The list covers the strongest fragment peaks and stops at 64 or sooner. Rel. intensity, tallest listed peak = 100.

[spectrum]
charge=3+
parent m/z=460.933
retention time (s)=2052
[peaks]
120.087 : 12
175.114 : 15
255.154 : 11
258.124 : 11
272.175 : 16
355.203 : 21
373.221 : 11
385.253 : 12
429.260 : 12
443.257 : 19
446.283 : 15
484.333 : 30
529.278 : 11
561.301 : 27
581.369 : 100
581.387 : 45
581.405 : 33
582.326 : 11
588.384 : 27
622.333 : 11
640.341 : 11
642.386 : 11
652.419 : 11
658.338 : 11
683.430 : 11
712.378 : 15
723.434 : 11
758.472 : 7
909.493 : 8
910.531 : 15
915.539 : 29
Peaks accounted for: 175.114 is y1 | 255.154 is y2-NH3 | 272.175 is y2 | 355.203 is b4-H2O | 373.221 is b4 | 385.253 is y3 | 484.333 is y4 | 529.278 is b6 | 581.369 is y5 | 640.341 is b7-H2O | 652.419 is y6 | 658.338 is b7 | 723.434 is y7 | 909.493 is y9
Sequence: TATVVGEAAPVLPR - very strong, 99%
Formula: C61H105N17O19 | Monoisotopic mass: 1379.7773 Da | Measured neutral mass: 1379.777 Da | Order not shown by the fragments: T1-V4

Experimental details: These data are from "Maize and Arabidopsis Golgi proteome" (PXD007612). The study's record names Arabidopsis thaliana and Zea mays. The peptides come from proteins digested with trypsin. Instrument: TripleTOF 5600.